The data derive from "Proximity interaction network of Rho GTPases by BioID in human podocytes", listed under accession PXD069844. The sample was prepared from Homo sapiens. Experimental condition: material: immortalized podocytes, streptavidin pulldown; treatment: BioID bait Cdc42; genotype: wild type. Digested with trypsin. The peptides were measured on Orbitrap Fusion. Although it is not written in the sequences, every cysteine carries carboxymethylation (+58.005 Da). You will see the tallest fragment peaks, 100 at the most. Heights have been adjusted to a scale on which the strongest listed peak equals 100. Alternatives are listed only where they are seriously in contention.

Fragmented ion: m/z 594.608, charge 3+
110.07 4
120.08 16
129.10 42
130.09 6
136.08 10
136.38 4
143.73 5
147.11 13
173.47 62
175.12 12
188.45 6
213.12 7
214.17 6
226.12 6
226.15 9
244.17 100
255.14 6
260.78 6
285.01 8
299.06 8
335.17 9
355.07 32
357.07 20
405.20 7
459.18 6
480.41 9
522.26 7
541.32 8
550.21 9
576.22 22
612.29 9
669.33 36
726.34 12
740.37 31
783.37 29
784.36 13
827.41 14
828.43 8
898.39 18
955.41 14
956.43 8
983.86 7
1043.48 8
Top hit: KSPGGAGGGASGDGGFYDPK [0.90]
Molecular formula: C76H112N22O28; Theoretical neutral mass: 1780.8016 Da; Intensity explained: 56%
Fragment assignments: {"y1": 147.11, "y2": 244.17, "y4": 522.26, "y6": 726.34, "y7": 783.37, "y8": 898.39, "y9": 955.41, "b9": 669.33, "b9²⁺": 335.17, "b10": 740.37, "b11": 827.41, "y1-H2O": 129.10, "y1-NH3": 130.09, "y2-H2O": 226.15, "b11-H2O²⁺": 405.20, "immonium F": 120.08, "immonium Y": 136.08}